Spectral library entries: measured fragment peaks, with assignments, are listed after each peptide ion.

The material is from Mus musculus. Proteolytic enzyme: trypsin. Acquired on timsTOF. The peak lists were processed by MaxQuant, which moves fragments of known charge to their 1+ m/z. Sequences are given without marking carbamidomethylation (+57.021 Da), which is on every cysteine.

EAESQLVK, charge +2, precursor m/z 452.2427
63.966 30
70.066 18
72.082 20 imm. V
74.061 15
84.045 33 imm. E-H2O
84.082 100 imm. K-NH3
86.097 63 imm. L/I
88.040 3
101.071 10 imm. Q
101.108 3 imm. K
102.056 60 a1
110.072 10
119.082 2
120.081 3
129.066 2
129.103 71 y1-H2O
130.050 7
130.087 41 y1-NH3
136.076 16
141.066 8
141.102 3
143.118 11
147.113 73 y1
155.082 53
167.092 3
171.077 7
173.092 21 a2
173.129 7
175.119 8
183.077 32 b2-H2O
183.113 4
185.165 2
187.144 3
199.072 6
200.140 2
201.087 6 b2
201.124 2
215.138 3
216.098 11 SQ internal
246.181 20 y2
248.160 6
284.125 2
309.120 4
312.118 10 b3-H2O
327.130 9 ESQ-H2O internal
329.181 9 SQL internal
345.140 2 ESQ internal
359.264 9 y3
381.139 2
440.212 2
443.747 9
458.226 3 ESQL internal
470.299 2 y4-NH3
473.294 5
487.323 2 y4
509.200 5
527.217 3 b5-H2O
574.357 26 y5
640.291 2 b6-H2O
685.381 12 y6-H2O
703.397 7 y6
704.387 5
775.417 10
903.523 15
How sure: 99%

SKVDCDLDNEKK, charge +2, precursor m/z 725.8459
102.056 1 imm. E
110.072 7
119.082 2
129.103 100 y1-H2O
130.087 6 y1-NH3
147.113 12 y1
171.113 3
175.119 3
183.149 2
198.124 6 b2-H2O
199.073 2
199.108 3 b2-NH3
201.124 2 DL-CO internal
216.135 40 b2
229.118 2 DL internal
240.134 4
244.093 1 NE internal
256.166 6
257.197 2 y2-H2O
262.087 2
275.208 13 y2
276.066 2 DC internal
280.166 1
284.173 2
297.192 10 b3-H2O
303.178 2
315.203 19 b3
337.158 1
343.180 2
371.194 2
391.092 2 DCD internal
404.250 2 y3
430.230 9 b4
504.178 2 DCDL internal
518.293 10 y4
580.309 2
590.258 1 b5
616.300 2 y5-NH3
633.322 7 y5
664.331 2
672.831 3
682.333 3 y11^2
705.289 4 b6
708.398 2
716.842 5 precursor-H2O^2
746.405 9 y6
818.379 3 b7
861.432 5 y7
894.430 1
933.403 6 b8
1004.440 2 y8-NH3
1021.465 13 y8
1089.445 3
1118.471 4 y9-H2O
1136.489 33 y9
1144.577 3
1158.479 1 b10-H2O
1176.484 8 b10
1217.532 5
1235.560 37 y10
1304.571 3 b11
1322.593 2
1325.662 4
1345.646 2 y11-H2O
How sure: 99%

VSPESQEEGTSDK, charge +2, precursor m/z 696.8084
101.071 6 imm. Q
102.055 9 imm. E
110.072 14
127.087 24
129.102 100 y1-H2O
130.086 4 y1-NH3
141.102 4
147.113 12 y1
159.113 6 a2
169.133 5
175.119 11
187.107 6 b2
197.128 6
199.108 10
212.139 5
222.087 4
226.155 17
227.102 14
230.150 10
239.114 25
254.149 9
269.125 9
275.208 6
279.134 19
287.135 14
304.161 4
305.182 4
314.135 4
339.130 4
343.234 16
352.198 5
366.141 8
367.124 5
384.151 4
403.197 5
434.204 5
451.231 8
452.214 18
458.235 12
469.241 21
479.226 7
480.213 9
487.287 6
497.234 11
587.279 25
591.791 15
636.285 7 y6
686.347 74
738.363 5
765.322 4 y7
822.395 9
879.424 9
980.414 21 y9
985.457 4
1017.497 7
1041.529 7
1109.448 5 y10
1114.549 12
1154.614 6
1164.556 10
1188.496 11 y11-H2O
1206.497 6
1206.510 52 y11
1754.851 18
How sure: 99%

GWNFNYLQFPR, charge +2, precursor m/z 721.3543
101.071 29 imm. Q
102.055 25
110.072 34
120.081 100 imm. F
129.102 48
130.065 12
130.086 12
132.081 12
133.043 9
136.062 13
136.076 55 imm. Y
143.118 26
147.113 22
152.057 43
155.082 13
156.077 10
157.133 10
159.076 8
159.092 33 imm. W
169.097 9
169.133 9
171.113 14
173.128 21
175.119 17 y1
183.112 11
183.149 11
185.128 11
187.107 11
187.144 15
197.128 15
199.107 9
199.181 12
200.140 9
201.123 19
215.139 14
216.115 10 a2
226.119 9
227.175 8
228.134 19
234.124 8
242.149 9
243.133 12
244.110 13 b2
244.165 11
249.159 9
254.146 10
258.145 9
272.172 15 y2
287.151 11
412.256 14
600.276 11
660.383 12 y5
718.362 12
729.314 32
761.425 8
823.448 12 y6
831.447 9
842.389 12
937.490 14 y7
971.440 8
989.525 10
1058.477 8
1084.555 16 y8
1198.596 12 y9
How sure: 99%

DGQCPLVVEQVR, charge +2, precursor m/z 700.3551
101.071 49 imm. Q
102.055 16 imm. E
110.072 45
112.051 37
120.081 59
129.066 9
129.102 63
130.086 15
133.043 17 imm. C(cam)
136.061 40
136.075 79
141.102 9
143.118 36
147.113 24
152.056 79
157.133 17
159.091 8
169.097 9
171.112 8
173.056 16 b2
173.128 18
175.119 21 y1
182.081 15
183.149 9
185.092 9
185.128 16
186.087 8
190.082 13
197.128 12
199.108 15
201.123 20
204.134 12
211.143 9
213.086 14
215.139 11
226.118 12
227.102 11
234.123 10
249.160 16
283.104 13 b3-H2O
284.126 10
286.139 12
301.114 33 b3
312.048 13
318.142 14
330.058 8
331.196 13
383.191 8
402.241 12 y3
461.143 10 b4
531.285 8 y4
603.301 9
630.354 32 y5
683.335 11
729.425 16 y6
761.333 8
928.380 10
939.561 100 y8
946.381 11
1053.512 9
1099.596 16 y9
1398.710 67
1400.697 14
1490.564 10
How sure: 99%

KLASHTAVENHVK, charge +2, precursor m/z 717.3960
101.071 14
101.107 9 a1
102.056 8 imm. E
110.072 86 imm. H
115.087 4
126.055 17
127.039 22
129.066 6
129.102 100 y1-H2O
130.086 22 y1-NH3
138.055 27
141.102 11
143.082 7
145.050 21
147.113 53 y1
152.057 11
155.119 7
163.060 16
175.119 30
185.092 5
201.124 17
204.087 24
225.702 8
244.165 5
246.181 12 y2
251.151 5
257.125 7
258.145 22
276.155 18
294.168 6
328.164 8
341.221 8
438.272 63
537.315 5 b5
547.274 8
580.813 31
585.809 8 b11-H2O^2
607.746 4
626.325 5 y5
630.350 8
658.825 6
659.821 7
664.312 15
667.828 5
708.387 33 precursor-H2O^2
708.879 29 precursor-NH3^2
796.423 11 y7
799.403 7
817.415 4
871.949 6
897.359 5
897.487 11 y8
907.406 6
1034.527 9 y9
1035.491 16
1052.565 4
1121.557 16 y10
1158.504 11
1188.619 42 b11
1192.594 5
1192.605 21 y11
1287.533 12
1287.680 13 b12
1434.657 60
How sure: 99%